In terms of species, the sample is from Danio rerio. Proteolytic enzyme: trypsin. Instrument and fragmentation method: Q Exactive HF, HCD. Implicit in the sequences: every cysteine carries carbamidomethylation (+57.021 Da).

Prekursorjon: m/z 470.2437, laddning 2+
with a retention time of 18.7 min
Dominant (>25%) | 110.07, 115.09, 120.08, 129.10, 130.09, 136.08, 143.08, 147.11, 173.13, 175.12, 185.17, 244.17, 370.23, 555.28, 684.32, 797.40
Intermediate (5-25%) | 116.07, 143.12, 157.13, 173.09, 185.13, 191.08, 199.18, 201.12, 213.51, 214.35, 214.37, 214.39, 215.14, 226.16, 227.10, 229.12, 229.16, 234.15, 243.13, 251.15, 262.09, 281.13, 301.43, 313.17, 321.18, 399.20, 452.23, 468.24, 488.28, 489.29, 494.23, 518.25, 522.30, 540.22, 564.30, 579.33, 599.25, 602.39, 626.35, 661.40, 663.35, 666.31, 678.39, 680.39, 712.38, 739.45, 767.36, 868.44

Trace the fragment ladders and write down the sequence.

Neutral mass 938.473 Da (precursor m/z 470.2437, 2+).

y-ion series, C-terminus onward, starting at 19.018 (water plus a proton):
y1 147.11: +128.09 = K
y2 234.15: +87.04 = S
y3 321.18: +87.03 = S
y4 468.24: +147.06 = F
y5 555.28: +87.04 = S
y6 684.32: +129.04 = E
y7 797.40: +113.08 = L/I
y8 868.44: +71.04 = A
Delta mass, final y ion to intact peptide (MH+): 71.04 = A

AALESFSSK, calculated mass 938.471 Da, is the peptide that was matched. The steps do not tell L from I, so the letters chosen there are not shown by the ladders.

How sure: firm, 99%
Matched peaks: 147.11 -> y1 | 234.15 -> y2 | 321.18 -> y3 | 468.24 -> y4 | 555.28 -> y5 | 684.32 -> y6 | 797.40 -> y7 | 399.20 -> y7 2+ | 868.44 -> y8 | 143.08 -> b2 | 129.10 -> y1-H2O | 130.09 -> y1-NH3 | 666.31 -> y6-H2O | 115.09 -> a2 | 120.08 -> imm F